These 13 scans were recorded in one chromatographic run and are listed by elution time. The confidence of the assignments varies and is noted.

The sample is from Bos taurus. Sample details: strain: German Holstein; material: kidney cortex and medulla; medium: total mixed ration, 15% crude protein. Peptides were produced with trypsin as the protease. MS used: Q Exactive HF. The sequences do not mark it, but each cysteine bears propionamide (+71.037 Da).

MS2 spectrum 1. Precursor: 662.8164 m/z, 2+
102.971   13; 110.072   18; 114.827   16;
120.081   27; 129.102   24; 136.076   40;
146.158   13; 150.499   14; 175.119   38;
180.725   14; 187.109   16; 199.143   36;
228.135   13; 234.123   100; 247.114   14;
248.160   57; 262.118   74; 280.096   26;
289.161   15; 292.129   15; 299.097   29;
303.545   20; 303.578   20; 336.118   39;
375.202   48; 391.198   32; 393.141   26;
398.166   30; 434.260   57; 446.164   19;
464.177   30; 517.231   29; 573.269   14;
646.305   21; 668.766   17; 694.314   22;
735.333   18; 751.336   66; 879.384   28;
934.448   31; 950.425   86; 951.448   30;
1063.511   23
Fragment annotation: 120.081 = Imm-F, 136.076 = Imm-Y, 175.119 = y1, 234.123 = a2, 262.118 = b2, 289.161 = y2, 375.202 = b3, 694.314 = y5, 751.336 = y6, 950.425 = y8, 1063.511 = y9
Assignment: NFIAQGP[Oxidation]YENR
Estimated probability: 70%
Neutral mass: 1323.618 Da

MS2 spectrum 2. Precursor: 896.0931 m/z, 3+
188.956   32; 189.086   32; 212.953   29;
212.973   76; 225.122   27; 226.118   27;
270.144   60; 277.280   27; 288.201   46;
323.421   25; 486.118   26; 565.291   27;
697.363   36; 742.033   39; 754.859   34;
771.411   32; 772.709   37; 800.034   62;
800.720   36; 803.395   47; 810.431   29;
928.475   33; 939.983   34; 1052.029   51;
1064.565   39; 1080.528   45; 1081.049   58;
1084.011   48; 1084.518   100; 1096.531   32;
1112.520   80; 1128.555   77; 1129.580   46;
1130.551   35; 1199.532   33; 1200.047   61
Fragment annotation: 189.086 = b2, 270.144 = b3-18, 288.201 = y2, 697.363 = y12^2+, 771.411 = y7, 800.034 = y21^3+, 803.395 = y14^2+, 1052.029 = y19-64^2+, 1064.565 = y10-64, 1080.528 = y20-64^2+, 1084.011 = y19^2+, 1084.518 = y19^2+ 13C, 1112.520 = y20^2+, 1128.555 = y10, 1199.532 = b22^2+
Assignment: STVCGPESFTPDHKPLM[Oxidation]GEAPELR picked at isotope +1
Estimated probability: 90%
Chemical formula: C115H181N31O39S2; Theoretical neutral mass: 2684.2574 Da; Matched intensity: 51%; Bond coverage: 9 of 23; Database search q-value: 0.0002; Organism: Bos taurus; Neutral mass: 2685.257 Da (M+1 peak)

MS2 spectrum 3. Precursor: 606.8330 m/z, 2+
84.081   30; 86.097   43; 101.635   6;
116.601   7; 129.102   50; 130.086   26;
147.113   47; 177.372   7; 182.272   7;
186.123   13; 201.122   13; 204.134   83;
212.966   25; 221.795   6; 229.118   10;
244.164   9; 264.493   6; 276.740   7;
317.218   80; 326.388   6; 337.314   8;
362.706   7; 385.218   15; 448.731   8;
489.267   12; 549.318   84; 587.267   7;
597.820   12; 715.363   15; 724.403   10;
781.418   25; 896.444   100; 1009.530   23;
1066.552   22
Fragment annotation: 84.081 = Imm-K-17, 86.097 = Imm-L/I, 129.102 = y1-18, 130.086 = y1-17, 147.113 = y1, 186.123 = y2-18, 201.122 = a2, 204.134 = y2, 229.118 = b2, 317.218 = y3, 362.706 = b6^2+, 385.218 = b3, 448.731 = b8^2+, 489.267 = y5, 549.318 = y10^2+, 715.363 = y7, 724.403 = b6, 781.418 = b7, 896.444 = b8, 1009.530 = b9, 1066.552 = b10
Assignment: DLRLPEGDLGK
Estimated probability: 99%
Chemical formula: C52H89N15O18; Theoretical neutral mass: 1211.6510 Da; Precursor error: +0.4 ppm; Matched intensity: 86%; Bond coverage: 9 of 10; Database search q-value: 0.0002; Organism: Bos taurus; Neutral mass: 1211.651 Da

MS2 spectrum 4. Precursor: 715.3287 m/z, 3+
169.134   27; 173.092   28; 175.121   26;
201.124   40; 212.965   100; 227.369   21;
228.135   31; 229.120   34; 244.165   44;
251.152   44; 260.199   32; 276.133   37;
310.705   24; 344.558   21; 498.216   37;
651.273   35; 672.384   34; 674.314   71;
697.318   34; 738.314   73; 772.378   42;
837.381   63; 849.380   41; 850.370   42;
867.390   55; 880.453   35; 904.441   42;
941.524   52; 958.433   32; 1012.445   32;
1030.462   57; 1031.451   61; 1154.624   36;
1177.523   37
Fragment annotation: 251.152 = b2, 674.314 = y7-64, 738.314 = y7, 837.381 = y8, 849.380 = b8-18, 867.390 = b8, 1012.445 = b9-18, 1030.462 = b9, 1177.523 = b10
Assignment: IHIEDDGSYFQVSQDGGM[Oxidation]K picked at isotope +2
Estimated probability: 90%
Chemical formula: C91H136N24O34S; Theoretical neutral mass: 2140.9371 Da; Matched intensity: 33%; Bond coverage: 6 of 18; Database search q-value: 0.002; Neutral mass: 2142.964 Da (M+2 peak)

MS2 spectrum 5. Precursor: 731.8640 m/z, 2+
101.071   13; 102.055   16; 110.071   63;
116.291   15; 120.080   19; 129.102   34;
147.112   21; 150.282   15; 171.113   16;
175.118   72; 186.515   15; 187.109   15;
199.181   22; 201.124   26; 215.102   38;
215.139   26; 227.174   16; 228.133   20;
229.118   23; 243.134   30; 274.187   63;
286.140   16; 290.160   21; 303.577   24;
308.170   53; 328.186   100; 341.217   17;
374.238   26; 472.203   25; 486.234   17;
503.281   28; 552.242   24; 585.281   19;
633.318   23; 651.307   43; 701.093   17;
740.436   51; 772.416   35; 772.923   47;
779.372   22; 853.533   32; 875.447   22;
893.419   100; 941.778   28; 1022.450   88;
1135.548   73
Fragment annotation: 101.071 = Imm-Q, 102.055 = Imm-E, 175.118 = y1, 187.109 = a2, 199.181 = IL-28 internal, 201.124 = DI-28 internal, 215.102 = b2, 215.139 = LE-28 internal, 227.174 = IL internal, 228.133 = QV internal, 229.118 = DI internal, 243.134 = LE internal, 274.187 = y2, 328.186 = b3, 552.242 = y4, 651.307 = y5, 779.372 = y6, 893.419 = y7, 1022.450 = y8, 1135.548 = y9
Assignment: VDILENQVM[Dioxidation]DVR
Estimated probability: 75%
Runners-up: VDLLENQVM[Dioxidation]DVR [10%]
Neutral mass: 1461.713 Da

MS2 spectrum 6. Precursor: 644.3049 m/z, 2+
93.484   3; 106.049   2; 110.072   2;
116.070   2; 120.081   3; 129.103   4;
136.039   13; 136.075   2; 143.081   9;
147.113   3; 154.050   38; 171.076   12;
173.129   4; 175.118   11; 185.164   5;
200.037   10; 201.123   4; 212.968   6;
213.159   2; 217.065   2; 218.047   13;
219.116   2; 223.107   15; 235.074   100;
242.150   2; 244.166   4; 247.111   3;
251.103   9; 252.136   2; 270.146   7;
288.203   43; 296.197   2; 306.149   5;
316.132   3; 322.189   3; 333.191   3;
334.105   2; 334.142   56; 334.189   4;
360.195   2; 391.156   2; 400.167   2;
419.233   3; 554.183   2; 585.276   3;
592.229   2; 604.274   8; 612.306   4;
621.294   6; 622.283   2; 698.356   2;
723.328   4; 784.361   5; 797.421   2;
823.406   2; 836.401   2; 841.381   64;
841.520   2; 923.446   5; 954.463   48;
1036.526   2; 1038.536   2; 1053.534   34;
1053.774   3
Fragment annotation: 136.075 = Imm-Y, 171.076 = b2-64, 175.118 = y1, 185.164 = VL-28 internal, 213.159 = VL internal, 217.065 = b2-18, 219.116 = M[Oxidation]V-28 internal, 235.074 = b2, 247.111 = M[Oxidation]V internal, 270.146 = b3-64, 288.203 = y2, 306.149 = a3, 316.132 = b3-18, 334.105 = W[Dioxidation]D internal, 334.142 = b3, 360.195 = M[Oxidation]VL internal, 554.183 = GYW[Dioxidation]D internal, 604.274 = y4-17, 612.306 = parent-64^2+, 621.294 = y4, 784.361 = y5, 841.381 = y6, 954.463 = y7, 1053.534 = y8
Assignment: SM[Oxidation]VLGYW[Dioxidation]DIR
Estimated probability: 90%
Chemical formula: C57H86N14O18S; Theoretical neutral mass: 1286.5965 Da; Precursor error: -1.0 ppm; Matched intensity: 68%; Bond coverage: 7 of 9; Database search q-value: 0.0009; Organism: Bos taurus; Neutral mass: 1286.595 Da

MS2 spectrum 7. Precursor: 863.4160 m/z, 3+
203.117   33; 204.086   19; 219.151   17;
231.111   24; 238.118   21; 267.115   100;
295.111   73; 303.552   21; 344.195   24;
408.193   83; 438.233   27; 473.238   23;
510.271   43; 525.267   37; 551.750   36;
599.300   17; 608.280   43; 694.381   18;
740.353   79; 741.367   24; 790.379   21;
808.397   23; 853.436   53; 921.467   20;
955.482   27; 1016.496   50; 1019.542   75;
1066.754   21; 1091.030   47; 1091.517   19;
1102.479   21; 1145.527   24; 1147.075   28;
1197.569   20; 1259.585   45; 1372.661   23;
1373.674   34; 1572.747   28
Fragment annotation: 231.111 = b2-64, 267.115 = a2, 295.111 = b2, 344.195 = b3-64, 408.193 = b3, 438.233 = y3, 525.267 = y4, 551.750 = b10^2+, 608.280 = b11^2+, 740.353 = y6, 853.436 = y7, 1016.496 = y8, 1102.479 = b10, 1145.527 = y9, 1147.075 = y20^2+, 1197.569 = b11-18, 1259.585 = y10, 1372.661 = y11, 1373.674 = y11 13C
Assignment: M[Oxidation]FLGDNAHLSIINEYLSQSYQK picked at isotope +1
Estimated probability: 60%
Runners-up: M[Oxidation]FLGDNAHLSIIN[Deamidated]EYLSQSYQK [5%]
Neutral mass: 2587.226 Da (M+1 peak)

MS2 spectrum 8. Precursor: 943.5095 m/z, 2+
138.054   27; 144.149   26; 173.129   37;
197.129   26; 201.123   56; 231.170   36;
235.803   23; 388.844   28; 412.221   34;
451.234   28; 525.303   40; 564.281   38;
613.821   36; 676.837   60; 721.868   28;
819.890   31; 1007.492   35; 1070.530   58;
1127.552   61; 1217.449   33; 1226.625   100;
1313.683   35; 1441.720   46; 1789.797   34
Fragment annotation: 173.129 = IS-28 internal, 201.123 = IS internal, 231.170 = y2, 412.221 = b4, 525.303 = b5, 564.281 = b11^2+, 613.821 = b12^2+, 676.837 = b14-18^2+, 1070.530 = b10, 1127.552 = b11, 1226.625 = b12, 1313.683 = b13, 1441.720 = b15
Assignment: KGEPISTEDLGVSGALTVL
Estimated probability: 90%
Chemical formula: C82H140N20O30; Theoretical neutral mass: 1885.0044 Da; Precursor error: +0.0 ppm; Matched intensity: 67%; Bond coverage: 8 of 18; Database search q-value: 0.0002; Organism: Bos taurus; Neutral mass: 1885.004 Da

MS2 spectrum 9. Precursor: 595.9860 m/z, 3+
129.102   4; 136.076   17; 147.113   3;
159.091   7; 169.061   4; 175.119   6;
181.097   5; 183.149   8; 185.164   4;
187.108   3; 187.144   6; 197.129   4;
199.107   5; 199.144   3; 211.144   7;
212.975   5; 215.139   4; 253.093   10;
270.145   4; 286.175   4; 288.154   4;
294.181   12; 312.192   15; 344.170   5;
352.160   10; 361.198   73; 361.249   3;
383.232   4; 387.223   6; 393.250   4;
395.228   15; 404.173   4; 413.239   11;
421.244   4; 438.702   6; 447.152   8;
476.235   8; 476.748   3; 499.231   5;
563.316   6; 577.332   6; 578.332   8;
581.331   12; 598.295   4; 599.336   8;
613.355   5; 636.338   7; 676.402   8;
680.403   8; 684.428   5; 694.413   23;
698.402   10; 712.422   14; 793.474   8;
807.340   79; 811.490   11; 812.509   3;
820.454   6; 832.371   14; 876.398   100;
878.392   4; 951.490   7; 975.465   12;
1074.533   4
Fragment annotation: 136.076 = Imm-Y, 159.091 = Imm-W, 175.119 = y1, 181.097 = PT[Dehydrated] internal, 183.149 = a2, 187.108 = SV internal, 187.144 = TI-28 internal, 197.129 = VP internal, 199.107 = PT internal, 199.144 = VV internal, 211.144 = b2, 215.139 = TI internal, 270.145 = TSV-18 internal, 286.175 = SVV internal, 288.154 = TSV internal, 294.181 = b3-18, 312.192 = b3, 344.170 = y2-17, 361.198 = y2, 387.223 = TSVV internal, 413.239 = PTIT internal, 438.702 = y7^2+, 599.336 = PTITSV internal, 613.355 = b6, 684.428 = a7, 694.413 = b7-18, 712.422 = b7, 793.474 = b8-18, 811.490 = b8, 876.398 = y7, 975.465 = y8, 1074.533 = y9
Assignment: LPTITSVVVPT[Dehydrated]GYDWR
Estimated probability: 45%
Runners-up: LPTITSVVVPTGYD[Dehydrated]WR [40%]
Organism: Bos taurus; Neutral mass: 1784.936 Da

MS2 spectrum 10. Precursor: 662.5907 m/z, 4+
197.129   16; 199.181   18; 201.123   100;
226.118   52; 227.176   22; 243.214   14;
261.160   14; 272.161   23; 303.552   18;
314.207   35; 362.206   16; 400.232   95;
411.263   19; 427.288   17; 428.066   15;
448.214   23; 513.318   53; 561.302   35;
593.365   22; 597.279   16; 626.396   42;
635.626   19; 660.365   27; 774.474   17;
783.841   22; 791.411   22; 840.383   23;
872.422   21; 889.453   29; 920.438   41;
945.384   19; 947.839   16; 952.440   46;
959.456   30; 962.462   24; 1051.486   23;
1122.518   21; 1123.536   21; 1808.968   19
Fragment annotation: 201.123 = b2, 314.207 = b3, 427.288 = b4, 872.422 = y7, 920.438 = y16-64^2+, 952.440 = y16^2+, 959.456 = y8
Assignment: SLLLTTIPQIGSM[Oxidation]EWSETLHNMK picked at isotope +2
Estimated probability: 75%
Runners-up: SLLLTTIPQIGSMEW[Oxidation]SETLHNMK picked at isotope +2 [10%]
Organism: Bos taurus; Neutral mass: 2646.334 Da (M+2 peak)

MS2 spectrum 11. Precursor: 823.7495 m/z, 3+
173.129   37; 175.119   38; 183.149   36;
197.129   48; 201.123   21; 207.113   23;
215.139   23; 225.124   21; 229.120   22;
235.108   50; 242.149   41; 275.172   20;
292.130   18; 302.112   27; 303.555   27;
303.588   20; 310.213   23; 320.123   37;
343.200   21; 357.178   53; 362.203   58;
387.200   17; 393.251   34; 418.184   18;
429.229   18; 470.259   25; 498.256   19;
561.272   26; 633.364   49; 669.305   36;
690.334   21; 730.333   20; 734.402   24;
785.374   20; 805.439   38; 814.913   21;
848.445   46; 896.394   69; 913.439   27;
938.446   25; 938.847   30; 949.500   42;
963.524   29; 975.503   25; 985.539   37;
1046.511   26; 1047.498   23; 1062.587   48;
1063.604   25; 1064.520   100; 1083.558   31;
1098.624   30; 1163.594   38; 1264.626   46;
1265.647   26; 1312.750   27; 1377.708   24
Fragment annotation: 275.172 = y2, 292.130 = a2, 302.112 = b2-18, 310.213 = PVI internal, 320.123 = b2, 362.203 = y3, 561.272 = b4, 633.364 = y6, 734.402 = y7, 848.445 = y8, 896.394 = b7, 949.500 = y9, 1046.511 = y10-18, 1047.498 = y10-17, 1064.520 = y10, 1163.594 = y11, 1264.626 = y12, 1377.708 = y13
Assignment: W[Dioxidation]TLQMGFPVITVDTNTGTISQK
Estimated probability: 90%
Chemical formula: C109H173N27O36S; Theoretical neutral mass: 2468.2257 Da; Precursor error: +0.4 ppm; Matched intensity: 38%; Bond coverage: 13 of 21; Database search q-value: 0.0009; Organism: Bos taurus; Neutral mass: 2468.227 Da

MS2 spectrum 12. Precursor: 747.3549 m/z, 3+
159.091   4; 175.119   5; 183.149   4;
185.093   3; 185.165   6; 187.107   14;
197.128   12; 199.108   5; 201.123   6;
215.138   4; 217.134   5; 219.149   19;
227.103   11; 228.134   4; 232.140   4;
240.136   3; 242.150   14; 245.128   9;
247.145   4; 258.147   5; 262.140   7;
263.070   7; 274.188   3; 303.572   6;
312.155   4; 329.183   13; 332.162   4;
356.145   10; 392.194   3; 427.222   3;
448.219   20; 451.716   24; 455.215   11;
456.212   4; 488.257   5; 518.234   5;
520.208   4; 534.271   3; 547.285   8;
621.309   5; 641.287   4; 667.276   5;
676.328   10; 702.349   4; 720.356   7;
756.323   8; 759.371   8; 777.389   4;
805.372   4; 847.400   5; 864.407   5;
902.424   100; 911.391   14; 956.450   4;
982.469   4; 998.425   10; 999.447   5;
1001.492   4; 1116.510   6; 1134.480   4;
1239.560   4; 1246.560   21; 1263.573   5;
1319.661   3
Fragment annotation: 159.091 = Imm-W, 185.093 = SP internal, 187.107 = VS internal, 197.128 = VP internal, 199.108 = PE-28 internal, 201.123 = SL internal, 217.134 = PF-28 internal, 227.103 = PE internal, 240.136 = AVS-18 internal, 242.150 = b3, 245.128 = PF internal, 258.147 = AVS internal, 262.140 = y2, 263.070 = M[Oxidation]D internal, 312.155 = DVP internal, 329.183 = b4, 332.162 = SPF internal, 356.145 = PEE internal, 392.194 = PFF internal, 448.219 = y3, 451.716 = y7^2+, 455.215 = VPEE internal, 547.285 = y4, 676.328 = y5, 756.323 = PEEVWD internal, 777.389 = b8, 805.372 = y6, 902.424 = y7, 956.450 = y16^2+, 1001.492 = y8, 1116.510 = y9, 1239.560 = b12
Assignment: AAVSPFFGSLM[Oxidation]DVPEEVWDK
Estimated probability: 99%
Chemical formula: C103H150N22O32S; Theoretical neutral mass: 2239.0507 Da; Precursor error: -3.5 ppm; Matched intensity: 64%; Bond coverage: 11 of 19; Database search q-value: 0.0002; Organism: Bos taurus; Neutral mass: 2239.043 Da

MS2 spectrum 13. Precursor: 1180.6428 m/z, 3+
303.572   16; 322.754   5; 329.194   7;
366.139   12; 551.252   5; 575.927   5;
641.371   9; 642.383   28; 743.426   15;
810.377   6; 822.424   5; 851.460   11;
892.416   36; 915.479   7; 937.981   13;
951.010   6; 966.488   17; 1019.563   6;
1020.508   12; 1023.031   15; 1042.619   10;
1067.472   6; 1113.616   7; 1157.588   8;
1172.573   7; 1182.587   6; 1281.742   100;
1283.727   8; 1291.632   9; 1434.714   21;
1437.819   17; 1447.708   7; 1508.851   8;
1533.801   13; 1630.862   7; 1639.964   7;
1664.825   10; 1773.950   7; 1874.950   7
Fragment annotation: 641.371 = y13^2+, 642.383 = y6, 743.426 = y7, 810.377 = b8-17, 851.460 = b17^2+, 915.479 = b19^2+, 951.010 = b20^2+, 1042.619 = y10, 1281.742 = y13, 1437.819 = y15, 1508.851 = y16, 1533.801 = b33^2+, 1630.862 = b16
Assignment: LLLADEN[Deamidated]GHVGGINLLAAGAMAGVPAASLVTPADVIK
Estimated probability: 60%
Runners-up: LLLADENGHVGGIN[Deamidated]LLAAGAMAGVPAASLVTPADVIK [10%]
Neutral mass: 3538.907 Da